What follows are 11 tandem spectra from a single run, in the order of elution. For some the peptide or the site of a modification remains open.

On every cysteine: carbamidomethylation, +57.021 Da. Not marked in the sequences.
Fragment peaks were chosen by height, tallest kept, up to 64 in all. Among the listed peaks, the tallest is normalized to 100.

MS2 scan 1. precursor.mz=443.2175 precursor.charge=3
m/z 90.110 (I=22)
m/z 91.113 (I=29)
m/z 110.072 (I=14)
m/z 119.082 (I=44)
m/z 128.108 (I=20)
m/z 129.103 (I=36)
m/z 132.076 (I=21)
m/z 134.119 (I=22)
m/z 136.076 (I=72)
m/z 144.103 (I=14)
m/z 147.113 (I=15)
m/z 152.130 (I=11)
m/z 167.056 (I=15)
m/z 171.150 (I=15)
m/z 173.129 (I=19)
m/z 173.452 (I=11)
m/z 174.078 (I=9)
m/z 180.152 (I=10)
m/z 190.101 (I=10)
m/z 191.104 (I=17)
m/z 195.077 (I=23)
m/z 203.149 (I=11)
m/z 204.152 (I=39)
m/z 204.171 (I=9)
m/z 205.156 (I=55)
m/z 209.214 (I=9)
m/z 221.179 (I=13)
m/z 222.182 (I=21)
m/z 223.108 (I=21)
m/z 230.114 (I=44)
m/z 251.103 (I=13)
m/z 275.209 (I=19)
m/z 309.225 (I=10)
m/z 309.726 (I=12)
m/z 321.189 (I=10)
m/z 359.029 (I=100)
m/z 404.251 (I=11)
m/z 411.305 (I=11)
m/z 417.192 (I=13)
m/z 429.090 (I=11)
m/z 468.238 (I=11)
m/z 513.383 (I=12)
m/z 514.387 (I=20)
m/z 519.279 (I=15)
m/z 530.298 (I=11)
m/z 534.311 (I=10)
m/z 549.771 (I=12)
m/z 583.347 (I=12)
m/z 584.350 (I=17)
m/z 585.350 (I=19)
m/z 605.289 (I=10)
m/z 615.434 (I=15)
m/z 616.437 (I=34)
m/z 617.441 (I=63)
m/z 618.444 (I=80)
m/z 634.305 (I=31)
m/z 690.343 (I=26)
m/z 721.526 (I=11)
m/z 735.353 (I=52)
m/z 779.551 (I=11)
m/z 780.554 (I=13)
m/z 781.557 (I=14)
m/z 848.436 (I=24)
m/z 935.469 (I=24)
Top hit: unassigned
Neutral mass: 1326.631 Da

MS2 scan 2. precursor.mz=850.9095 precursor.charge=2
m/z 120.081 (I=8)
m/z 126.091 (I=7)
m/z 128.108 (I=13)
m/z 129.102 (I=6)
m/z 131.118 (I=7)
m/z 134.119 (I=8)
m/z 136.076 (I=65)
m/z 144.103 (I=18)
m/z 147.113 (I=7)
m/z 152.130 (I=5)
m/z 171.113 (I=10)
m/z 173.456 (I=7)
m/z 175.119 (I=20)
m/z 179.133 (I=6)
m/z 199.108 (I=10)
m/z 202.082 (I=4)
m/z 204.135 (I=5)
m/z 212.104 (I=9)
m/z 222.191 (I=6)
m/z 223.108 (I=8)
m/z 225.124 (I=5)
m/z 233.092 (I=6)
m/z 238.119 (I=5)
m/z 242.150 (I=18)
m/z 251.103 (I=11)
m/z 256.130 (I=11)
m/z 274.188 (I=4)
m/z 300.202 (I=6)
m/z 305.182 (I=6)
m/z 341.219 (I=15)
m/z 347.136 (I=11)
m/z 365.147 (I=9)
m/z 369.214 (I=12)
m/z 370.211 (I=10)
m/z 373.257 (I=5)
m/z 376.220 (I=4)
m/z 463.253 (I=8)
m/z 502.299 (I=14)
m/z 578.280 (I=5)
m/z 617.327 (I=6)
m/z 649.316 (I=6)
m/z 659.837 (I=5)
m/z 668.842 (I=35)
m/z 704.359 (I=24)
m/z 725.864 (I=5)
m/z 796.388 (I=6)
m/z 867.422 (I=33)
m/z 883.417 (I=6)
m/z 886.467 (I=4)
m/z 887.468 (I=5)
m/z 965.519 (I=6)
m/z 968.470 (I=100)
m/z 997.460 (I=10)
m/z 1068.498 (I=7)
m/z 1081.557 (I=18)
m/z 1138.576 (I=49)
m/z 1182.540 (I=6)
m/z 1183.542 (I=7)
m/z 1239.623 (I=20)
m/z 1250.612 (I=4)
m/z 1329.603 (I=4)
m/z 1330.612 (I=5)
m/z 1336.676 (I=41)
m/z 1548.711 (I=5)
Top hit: not identified
Neutral mass: 1699.804 Da

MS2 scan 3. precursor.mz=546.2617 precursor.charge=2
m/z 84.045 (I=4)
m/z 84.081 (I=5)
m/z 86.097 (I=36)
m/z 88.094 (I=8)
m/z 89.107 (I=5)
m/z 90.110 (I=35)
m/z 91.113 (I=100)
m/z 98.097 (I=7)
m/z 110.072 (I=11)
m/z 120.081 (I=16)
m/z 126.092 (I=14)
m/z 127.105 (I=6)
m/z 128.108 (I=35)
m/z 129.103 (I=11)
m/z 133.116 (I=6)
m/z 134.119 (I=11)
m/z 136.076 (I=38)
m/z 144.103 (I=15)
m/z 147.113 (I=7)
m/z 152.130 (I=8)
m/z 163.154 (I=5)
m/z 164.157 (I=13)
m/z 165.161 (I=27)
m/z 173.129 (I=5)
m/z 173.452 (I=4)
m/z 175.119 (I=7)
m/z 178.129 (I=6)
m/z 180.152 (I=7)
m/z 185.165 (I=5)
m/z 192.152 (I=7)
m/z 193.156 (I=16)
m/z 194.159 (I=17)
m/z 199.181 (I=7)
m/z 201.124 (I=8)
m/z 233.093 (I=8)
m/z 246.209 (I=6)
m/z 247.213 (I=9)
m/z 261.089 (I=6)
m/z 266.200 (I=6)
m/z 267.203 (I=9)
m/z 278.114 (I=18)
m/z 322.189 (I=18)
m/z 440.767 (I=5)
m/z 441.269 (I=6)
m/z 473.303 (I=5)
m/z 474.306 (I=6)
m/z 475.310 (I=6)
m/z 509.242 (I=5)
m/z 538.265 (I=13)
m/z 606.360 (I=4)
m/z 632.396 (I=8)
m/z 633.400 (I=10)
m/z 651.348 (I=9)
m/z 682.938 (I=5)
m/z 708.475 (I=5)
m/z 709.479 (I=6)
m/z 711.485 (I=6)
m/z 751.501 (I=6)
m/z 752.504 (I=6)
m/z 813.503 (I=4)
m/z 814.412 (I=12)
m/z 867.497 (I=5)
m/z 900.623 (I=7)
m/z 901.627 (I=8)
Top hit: NYYLDTFR
Certainty: moderate, 75%
Neutral mass: 1090.509 Da
Peaks accounted for: 86.097 is immonium L/I, 120.081 is immonium F, 136.076 is immonium Y, 175.119 is y1, 261.089 is b2-NH3, 278.114 is b2, 322.189 is y2, 538.265 is y4, 651.348 is y5, 814.412 is y6

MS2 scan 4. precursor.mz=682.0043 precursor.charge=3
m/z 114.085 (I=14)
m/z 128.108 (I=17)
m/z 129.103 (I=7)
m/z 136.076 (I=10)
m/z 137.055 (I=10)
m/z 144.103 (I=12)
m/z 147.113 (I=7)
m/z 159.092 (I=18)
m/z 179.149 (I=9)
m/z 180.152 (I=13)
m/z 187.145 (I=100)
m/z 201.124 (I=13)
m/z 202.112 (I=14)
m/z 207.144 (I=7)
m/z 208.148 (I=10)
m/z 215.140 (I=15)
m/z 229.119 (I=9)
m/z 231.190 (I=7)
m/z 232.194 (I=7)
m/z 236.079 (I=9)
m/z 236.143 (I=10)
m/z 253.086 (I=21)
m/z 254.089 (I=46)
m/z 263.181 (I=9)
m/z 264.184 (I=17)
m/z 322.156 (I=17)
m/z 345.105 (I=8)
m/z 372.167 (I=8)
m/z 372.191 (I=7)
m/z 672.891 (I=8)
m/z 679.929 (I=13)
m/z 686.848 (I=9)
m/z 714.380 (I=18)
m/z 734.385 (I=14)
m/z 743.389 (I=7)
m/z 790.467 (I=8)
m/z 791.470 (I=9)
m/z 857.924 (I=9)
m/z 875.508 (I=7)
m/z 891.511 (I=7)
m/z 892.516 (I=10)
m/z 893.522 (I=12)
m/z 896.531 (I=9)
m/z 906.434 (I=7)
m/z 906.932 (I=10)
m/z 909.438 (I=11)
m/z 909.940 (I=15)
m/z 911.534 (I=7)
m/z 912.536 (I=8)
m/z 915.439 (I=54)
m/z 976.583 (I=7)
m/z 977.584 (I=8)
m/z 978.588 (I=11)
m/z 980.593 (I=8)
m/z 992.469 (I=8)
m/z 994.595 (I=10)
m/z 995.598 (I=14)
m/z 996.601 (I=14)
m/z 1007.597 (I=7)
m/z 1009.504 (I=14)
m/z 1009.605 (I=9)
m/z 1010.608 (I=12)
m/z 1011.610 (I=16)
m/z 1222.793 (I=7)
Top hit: none found
Neutral mass: 2042.991 Da

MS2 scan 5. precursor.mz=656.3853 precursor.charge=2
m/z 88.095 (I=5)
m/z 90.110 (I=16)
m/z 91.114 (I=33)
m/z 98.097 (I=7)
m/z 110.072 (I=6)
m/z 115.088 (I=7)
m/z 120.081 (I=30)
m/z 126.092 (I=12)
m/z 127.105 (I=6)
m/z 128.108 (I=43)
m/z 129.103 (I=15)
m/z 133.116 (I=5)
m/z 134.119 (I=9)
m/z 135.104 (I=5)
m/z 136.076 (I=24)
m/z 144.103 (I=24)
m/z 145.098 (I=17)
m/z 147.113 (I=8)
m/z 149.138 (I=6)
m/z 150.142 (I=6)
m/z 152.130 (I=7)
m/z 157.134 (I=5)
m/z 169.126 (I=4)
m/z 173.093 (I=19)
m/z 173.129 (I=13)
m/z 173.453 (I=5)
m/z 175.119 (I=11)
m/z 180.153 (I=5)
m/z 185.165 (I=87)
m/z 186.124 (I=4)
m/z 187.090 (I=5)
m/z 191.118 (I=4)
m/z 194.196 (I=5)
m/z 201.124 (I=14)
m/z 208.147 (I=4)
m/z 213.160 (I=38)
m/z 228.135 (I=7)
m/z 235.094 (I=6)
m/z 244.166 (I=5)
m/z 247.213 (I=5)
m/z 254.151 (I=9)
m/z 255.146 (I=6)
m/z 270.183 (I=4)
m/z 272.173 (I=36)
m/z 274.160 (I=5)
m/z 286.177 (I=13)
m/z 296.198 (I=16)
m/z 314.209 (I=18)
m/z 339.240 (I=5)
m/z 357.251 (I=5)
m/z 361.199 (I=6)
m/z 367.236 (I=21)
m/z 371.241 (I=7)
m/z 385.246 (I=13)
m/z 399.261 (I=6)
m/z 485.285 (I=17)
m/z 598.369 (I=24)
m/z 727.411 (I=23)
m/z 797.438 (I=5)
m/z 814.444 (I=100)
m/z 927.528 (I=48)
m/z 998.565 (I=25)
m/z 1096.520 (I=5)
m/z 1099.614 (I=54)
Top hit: LVTALSELNVPR
Certainty: very high, 99%
Mods: none
Intensity explained: 63%
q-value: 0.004
Neutral mass: 1310.756 Da
Residues the ladder does not order: L1-V2
Peaks accounted for: 145.098 is internal-TA-CO, 173.093 is internal-TA, 173.129 is internal-VT-CO, 175.119 is y1, 185.165 is a2, 201.124 is internal-VT, 213.160 is b2, 228.135 is internal-LN, 255.146 is y2-NH3, 272.173 is y2, 286.177 is internal-TAL, 296.198 is b3-H2O, 314.209 is b3, 357.251 is a4, 367.236 is b4-H2O, 371.241 is y3, 385.246 is b4, 485.285 is y4, 598.369 is y5, 727.411 is y6, 814.444 is y7, 927.528 is y8, 998.565 is y9, 1099.614 is y10

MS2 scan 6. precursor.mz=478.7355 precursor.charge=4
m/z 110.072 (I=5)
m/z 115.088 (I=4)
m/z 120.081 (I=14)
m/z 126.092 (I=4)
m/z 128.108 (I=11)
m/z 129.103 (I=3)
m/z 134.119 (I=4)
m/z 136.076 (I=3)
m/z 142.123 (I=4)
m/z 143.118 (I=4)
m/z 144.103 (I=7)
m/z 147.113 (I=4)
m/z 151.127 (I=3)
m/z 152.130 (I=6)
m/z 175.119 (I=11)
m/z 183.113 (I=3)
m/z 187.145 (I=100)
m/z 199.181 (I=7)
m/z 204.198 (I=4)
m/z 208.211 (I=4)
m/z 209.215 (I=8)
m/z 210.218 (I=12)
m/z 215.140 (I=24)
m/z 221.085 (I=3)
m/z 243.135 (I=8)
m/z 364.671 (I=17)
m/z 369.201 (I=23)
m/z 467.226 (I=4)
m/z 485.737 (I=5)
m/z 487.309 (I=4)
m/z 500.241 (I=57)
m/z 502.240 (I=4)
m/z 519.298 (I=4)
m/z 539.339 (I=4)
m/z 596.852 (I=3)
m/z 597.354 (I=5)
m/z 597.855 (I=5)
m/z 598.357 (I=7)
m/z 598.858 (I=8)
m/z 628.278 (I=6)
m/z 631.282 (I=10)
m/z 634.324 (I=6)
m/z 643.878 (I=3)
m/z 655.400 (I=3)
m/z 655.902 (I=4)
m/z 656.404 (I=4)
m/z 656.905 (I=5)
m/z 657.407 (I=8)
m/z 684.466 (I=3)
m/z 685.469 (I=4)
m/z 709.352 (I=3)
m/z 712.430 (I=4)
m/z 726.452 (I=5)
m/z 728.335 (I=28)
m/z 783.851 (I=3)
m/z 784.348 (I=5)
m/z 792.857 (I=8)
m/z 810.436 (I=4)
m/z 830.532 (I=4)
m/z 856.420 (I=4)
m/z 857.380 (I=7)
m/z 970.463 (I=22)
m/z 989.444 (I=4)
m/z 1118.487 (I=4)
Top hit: no confident match
Neutral mass: 1910.913 Da

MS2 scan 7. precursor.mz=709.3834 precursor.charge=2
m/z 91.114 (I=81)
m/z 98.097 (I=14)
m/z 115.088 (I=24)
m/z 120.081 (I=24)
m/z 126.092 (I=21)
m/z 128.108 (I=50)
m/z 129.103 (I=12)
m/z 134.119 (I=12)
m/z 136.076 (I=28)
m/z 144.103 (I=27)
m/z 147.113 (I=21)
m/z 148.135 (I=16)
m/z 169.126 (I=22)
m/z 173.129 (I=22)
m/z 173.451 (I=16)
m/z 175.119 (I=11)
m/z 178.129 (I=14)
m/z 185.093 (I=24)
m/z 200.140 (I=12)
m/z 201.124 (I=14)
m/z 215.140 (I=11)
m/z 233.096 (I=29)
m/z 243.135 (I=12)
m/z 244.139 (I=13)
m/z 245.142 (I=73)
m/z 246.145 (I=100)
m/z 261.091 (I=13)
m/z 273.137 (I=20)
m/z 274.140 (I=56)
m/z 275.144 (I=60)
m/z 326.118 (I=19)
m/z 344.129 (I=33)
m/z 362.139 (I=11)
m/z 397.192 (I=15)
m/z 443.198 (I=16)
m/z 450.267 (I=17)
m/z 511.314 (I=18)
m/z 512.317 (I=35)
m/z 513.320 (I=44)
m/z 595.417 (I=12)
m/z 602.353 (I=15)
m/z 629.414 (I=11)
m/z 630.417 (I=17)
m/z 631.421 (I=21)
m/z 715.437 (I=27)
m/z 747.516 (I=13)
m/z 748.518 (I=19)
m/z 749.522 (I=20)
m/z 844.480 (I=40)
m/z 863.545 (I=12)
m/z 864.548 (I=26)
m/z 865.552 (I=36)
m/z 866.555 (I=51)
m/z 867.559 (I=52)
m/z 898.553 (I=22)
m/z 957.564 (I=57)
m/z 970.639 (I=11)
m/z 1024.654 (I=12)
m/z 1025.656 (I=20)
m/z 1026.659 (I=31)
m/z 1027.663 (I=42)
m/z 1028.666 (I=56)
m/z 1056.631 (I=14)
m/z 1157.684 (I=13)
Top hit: no peptide assigned
Neutral mass: 1416.752 Da

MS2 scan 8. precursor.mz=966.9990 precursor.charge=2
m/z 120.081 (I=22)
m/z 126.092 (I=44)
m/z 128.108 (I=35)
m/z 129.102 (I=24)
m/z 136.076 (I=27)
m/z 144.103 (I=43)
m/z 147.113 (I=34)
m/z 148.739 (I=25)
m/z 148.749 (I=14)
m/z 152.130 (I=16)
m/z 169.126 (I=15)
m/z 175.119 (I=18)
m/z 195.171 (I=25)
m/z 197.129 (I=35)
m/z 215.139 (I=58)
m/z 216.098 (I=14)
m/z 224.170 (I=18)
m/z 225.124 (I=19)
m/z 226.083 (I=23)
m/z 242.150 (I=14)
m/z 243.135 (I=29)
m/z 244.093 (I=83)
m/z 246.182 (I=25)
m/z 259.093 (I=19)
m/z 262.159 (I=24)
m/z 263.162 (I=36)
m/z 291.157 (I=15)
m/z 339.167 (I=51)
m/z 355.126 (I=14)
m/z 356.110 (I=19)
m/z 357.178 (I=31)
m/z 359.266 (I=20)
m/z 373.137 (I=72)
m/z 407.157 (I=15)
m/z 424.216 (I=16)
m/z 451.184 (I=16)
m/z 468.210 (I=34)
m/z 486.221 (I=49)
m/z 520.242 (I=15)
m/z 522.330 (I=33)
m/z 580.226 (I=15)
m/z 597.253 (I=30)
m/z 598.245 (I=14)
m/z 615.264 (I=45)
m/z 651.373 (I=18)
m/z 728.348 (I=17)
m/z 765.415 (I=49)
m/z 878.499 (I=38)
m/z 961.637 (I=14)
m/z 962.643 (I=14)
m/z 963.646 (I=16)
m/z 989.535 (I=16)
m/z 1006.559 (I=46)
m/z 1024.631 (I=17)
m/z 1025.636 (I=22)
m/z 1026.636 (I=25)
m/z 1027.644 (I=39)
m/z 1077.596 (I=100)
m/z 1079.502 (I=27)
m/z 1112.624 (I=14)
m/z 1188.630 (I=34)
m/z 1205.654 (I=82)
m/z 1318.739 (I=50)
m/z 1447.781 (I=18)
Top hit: unidentified
Neutral mass: 1931.983 Da

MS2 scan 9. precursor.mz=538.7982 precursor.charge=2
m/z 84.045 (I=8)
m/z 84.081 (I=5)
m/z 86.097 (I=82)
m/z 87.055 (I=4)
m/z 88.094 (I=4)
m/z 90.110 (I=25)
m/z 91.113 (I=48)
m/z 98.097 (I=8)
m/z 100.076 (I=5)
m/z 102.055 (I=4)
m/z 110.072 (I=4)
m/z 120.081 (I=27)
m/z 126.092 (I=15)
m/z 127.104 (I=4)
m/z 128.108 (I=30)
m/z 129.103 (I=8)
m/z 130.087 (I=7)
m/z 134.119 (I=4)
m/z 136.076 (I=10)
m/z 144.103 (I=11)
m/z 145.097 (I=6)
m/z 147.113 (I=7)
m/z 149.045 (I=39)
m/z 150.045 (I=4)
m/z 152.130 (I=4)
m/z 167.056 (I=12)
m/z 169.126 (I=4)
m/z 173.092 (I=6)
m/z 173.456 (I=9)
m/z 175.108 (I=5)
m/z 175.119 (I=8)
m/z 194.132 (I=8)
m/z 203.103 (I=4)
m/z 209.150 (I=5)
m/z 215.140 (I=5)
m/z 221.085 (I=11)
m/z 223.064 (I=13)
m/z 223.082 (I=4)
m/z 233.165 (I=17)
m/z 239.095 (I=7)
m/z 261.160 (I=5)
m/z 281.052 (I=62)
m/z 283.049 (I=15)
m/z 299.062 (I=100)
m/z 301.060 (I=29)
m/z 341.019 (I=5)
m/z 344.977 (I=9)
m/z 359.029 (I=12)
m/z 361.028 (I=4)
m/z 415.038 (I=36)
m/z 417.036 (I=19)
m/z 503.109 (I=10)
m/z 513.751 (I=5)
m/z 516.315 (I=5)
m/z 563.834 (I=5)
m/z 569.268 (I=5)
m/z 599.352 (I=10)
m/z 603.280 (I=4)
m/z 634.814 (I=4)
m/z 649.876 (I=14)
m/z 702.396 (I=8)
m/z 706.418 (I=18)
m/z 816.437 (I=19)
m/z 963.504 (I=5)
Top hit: IFNWDILR
Certainty: moderate, 80%
Neutral mass: 1075.582 Da
Peaks accounted for: 86.097 is immonium L/I, 87.055 is immonium N, 120.081 is immonium F, 175.119 is y1, 233.165 is a2, 261.160 is b2, 516.315 is y4, 702.396 is y5, 816.437 is y6, 963.504 is y7

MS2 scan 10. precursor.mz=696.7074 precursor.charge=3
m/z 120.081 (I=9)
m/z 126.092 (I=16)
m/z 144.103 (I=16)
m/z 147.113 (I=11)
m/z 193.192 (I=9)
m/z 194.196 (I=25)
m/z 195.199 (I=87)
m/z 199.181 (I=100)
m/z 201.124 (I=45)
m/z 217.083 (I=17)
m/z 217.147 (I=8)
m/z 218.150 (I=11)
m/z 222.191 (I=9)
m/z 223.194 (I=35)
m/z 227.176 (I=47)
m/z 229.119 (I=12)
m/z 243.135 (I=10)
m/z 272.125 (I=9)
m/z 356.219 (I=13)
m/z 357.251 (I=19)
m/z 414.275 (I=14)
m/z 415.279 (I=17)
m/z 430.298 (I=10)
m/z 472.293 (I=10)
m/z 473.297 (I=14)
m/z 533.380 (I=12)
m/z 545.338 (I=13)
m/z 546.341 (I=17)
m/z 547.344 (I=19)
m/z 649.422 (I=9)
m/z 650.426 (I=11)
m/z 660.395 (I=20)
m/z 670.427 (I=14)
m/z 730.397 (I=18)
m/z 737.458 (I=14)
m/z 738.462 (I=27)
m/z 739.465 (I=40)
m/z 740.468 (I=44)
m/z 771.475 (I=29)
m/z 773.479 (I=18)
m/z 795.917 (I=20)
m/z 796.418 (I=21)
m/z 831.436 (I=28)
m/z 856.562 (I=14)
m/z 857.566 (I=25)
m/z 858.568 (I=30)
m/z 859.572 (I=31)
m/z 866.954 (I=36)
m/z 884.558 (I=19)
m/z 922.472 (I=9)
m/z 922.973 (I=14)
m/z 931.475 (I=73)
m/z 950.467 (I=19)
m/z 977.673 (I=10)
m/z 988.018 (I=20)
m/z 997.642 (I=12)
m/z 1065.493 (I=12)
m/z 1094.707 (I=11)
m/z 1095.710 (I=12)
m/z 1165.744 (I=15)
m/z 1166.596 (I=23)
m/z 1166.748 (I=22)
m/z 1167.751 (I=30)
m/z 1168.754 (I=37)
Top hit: no reliable match
Neutral mass: 2087.100 Da

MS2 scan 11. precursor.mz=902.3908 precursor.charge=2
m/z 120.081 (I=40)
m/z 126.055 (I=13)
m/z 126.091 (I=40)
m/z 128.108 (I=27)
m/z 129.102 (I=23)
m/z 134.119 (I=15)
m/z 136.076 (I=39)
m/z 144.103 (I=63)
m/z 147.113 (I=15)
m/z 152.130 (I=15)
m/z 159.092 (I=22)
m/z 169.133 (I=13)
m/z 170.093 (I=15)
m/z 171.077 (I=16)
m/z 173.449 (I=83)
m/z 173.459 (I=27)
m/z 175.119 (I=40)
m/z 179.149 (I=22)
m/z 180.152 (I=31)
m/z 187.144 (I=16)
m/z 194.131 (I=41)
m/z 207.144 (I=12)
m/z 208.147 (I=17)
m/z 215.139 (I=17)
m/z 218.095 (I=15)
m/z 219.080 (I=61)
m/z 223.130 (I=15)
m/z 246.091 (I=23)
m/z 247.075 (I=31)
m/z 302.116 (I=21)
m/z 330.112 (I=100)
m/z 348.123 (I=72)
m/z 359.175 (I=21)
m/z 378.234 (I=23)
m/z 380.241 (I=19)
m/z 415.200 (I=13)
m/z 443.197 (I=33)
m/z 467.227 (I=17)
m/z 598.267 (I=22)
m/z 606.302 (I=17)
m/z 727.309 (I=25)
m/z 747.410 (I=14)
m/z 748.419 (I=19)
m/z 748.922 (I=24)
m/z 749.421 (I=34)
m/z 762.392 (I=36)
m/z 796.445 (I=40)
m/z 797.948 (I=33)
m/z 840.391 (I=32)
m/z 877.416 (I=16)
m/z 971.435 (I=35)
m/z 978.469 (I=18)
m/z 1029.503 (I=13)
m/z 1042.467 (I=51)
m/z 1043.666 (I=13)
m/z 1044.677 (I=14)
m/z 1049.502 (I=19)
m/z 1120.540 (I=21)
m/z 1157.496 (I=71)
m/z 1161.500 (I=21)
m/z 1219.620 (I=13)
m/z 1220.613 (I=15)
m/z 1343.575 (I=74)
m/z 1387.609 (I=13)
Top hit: N(+0.98)MTLWDAMLEMYER
Certainty: high, 90%
Mods: deamidation on N1
Intensity explained: 40%
Neutral mass: 1802.767 Da
Residues the ladder does not order: N1-M2, Y12-E13
Peaks accounted for: 136.076 is immonium Y, 159.092 is immonium W, 175.119 is y1, 219.080 is a2, 247.075 is b2, 330.112 is b3-H2O, 348.123 is b3, 415.200 is internal-LWD, 443.197 is b4-H2O, 467.227 is y3, 598.267 is y4, 727.309 is y5, 840.391 is y6, 971.435 is y7, 1042.467 is y8, 1157.496 is y9, 1343.575 is y10

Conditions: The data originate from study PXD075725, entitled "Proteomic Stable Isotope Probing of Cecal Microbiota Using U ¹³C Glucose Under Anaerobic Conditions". Experimental condition: organism: mouse cecal microbiota; treatment: 100% U-13C glucose labelling; medium: deoxygenated M9 medium with 0.3 g/L sodium thioglycolate; setting: anaerobic incubation. The protease here was trypsin. Instrument: Orbitrap Fusion Lumos (fragmentation by HCD).